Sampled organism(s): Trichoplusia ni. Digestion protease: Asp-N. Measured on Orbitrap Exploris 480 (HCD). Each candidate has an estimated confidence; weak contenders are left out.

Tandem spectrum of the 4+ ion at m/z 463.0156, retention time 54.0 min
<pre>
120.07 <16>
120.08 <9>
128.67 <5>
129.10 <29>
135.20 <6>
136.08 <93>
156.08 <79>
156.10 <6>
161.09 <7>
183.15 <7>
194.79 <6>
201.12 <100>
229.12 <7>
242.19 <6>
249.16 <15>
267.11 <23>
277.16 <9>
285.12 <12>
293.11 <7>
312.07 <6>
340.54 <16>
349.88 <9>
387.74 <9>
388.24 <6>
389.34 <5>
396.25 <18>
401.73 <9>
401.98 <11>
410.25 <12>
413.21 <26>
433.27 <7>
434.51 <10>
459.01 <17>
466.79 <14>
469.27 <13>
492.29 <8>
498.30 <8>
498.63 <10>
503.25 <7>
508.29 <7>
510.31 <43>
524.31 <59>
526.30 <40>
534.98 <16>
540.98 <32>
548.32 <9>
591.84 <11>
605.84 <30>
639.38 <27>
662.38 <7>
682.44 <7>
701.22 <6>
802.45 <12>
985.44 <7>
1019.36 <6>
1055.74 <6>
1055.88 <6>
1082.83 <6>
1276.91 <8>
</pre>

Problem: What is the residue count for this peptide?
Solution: Length: 15 residues.

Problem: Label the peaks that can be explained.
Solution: 201.12 is a(2), 136.08 is imm(Y), 156.08 is y(1), 524.31 is b(9)²⁺, 526.30 is y(4), 540.98 is y(13)³⁺, 605.84 is b(10)²⁺, 639.38 is y(5), 413.21 is y(3), 267.11 is y(2)-H2O, 249.16 is internal YL-CO, 802.45 is y(6), 285.12 is y(2), 498.63 is y(12)³⁺ M+1, 401.73 is y(6)²⁺, 349.88 is b(9)³⁺, 277.16 is internal YL, 498.30 is y(12)³⁺, 229.12 is b(2), 508.29 is y(4)-H2O, 662.38 is b(11)²⁺, 242.19 is internal LK

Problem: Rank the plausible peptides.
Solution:
1. DIQKRLVGHYLLKEH, probability 99%

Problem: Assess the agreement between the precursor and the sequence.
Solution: By calculation the m/z is 463.0165, which means an error of -2.0 ppm.